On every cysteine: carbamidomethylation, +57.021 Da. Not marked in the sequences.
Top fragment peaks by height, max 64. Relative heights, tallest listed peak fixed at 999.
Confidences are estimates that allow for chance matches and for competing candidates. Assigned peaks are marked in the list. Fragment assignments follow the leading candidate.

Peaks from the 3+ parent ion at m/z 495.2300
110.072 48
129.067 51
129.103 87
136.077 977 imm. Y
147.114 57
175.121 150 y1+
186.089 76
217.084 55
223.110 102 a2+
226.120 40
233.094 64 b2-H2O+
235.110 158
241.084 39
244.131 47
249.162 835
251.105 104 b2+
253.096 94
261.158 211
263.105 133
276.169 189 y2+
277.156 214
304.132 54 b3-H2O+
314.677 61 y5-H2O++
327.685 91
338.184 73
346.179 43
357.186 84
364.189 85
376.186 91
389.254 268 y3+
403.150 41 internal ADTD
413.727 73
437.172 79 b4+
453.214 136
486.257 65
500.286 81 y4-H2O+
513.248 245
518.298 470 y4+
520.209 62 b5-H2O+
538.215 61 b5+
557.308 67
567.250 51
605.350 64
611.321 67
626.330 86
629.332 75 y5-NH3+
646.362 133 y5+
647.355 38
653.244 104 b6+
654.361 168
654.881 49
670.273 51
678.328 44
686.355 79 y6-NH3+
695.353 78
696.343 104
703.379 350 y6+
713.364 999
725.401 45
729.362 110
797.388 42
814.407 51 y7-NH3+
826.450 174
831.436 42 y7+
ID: YSADTDQGQELTR - confident
Modified residues: none | Elemental formula: C60H94N18O26 | Calculated monoisotopic mass: 1482.6587 Da | Precursor error: +6.4 ppm | Backbone bonds with an ion: 10 of 12 | Species: Homo sapiens | Measured neutral mass: 1482.668 Da | Residues the ladder does not order: Y1-S2, A3-D4

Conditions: Species: Homo sapiens. Peptide fragmentation: HCD.